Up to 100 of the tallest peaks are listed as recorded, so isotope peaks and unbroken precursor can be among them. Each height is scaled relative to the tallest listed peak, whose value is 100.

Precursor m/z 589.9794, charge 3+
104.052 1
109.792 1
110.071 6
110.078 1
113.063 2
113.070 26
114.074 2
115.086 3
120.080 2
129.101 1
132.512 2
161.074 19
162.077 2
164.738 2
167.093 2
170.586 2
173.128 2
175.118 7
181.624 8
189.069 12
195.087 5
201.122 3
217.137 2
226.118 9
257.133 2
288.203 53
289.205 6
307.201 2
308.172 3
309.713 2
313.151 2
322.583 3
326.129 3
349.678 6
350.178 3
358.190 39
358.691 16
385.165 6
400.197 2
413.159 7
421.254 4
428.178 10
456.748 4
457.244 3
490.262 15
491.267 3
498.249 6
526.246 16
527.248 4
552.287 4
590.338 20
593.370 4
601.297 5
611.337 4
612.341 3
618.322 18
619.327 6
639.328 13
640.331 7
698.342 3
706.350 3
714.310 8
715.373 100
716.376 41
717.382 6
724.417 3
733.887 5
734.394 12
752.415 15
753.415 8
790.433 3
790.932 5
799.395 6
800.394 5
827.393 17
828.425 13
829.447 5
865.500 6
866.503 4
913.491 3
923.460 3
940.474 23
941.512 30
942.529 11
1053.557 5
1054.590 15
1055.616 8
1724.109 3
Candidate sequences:
1. GMLSMGHILIPQSDLR	99%
Modifications: none
Elemental formula: C76H130N22O22S2
Calculated mass: 1766.9171 Da
Mass error: -0.4 ppm
Cleavages seen: 10 of 15
Measured neutral mass: 1766.916 Da
Cleavage: one end was not made by the enzyme
Identified fragments: [(104.052, "immonium M"), (110.071, "immonium H"), (161.074, "a2"), (162.077, "a2 M+1"), (167.093, "internal GH-CO"), (173.128, "internal LS-CO"), (175.118, "y1"), (189.069, "b2"), (195.087, "internal GH"), (201.122, "internal LS"), (226.118, "internal PQ"), (288.203, "y2"), (289.205, "y2 M+1"), (308.172, "internal GHI"), (313.151, "internal PQS"), (326.129, "internal MGH"), (349.678, "y6-NH3(2+)"), (350.178, "y6-NH3(2+) M+1"), (358.190, "y6(2+)"), (358.691, "y6(2+) M+1"), (413.159, "internal SMGH"), (421.254, "internal GHIL"), (428.178, "internal PQSD"), (490.262, "y4"), (491.267, "y4 M+1"), (601.297, "y5-NH3"), (618.322, "y5"), (619.327, "y5 M+1"), (698.342, "y6-NH3"), (714.310, "b7"), (715.373, "y6"), (716.376, "y6 M+1"), (717.382, "y6 M+2"), (733.887, "y13(2+)"), (790.433, "y14(2+)"), (790.932, "y14(2+) M+1"), (799.395, "a8"), (800.394, "a8 M+1"), (827.393, "b8"), (940.474, "b9"), (1053.557, "b10")]

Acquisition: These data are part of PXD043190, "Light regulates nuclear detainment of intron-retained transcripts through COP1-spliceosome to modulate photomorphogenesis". The biological source of the sample is Arabidopsis thaliana. Sample details: genotype: DCS3 overexpression (HA tag); treatment: immunoprecipitation bait DCS3 (HA tag). Peptides were generated by digestion with trypsin. These are HCD spectra acquired on Orbitrap Fusion.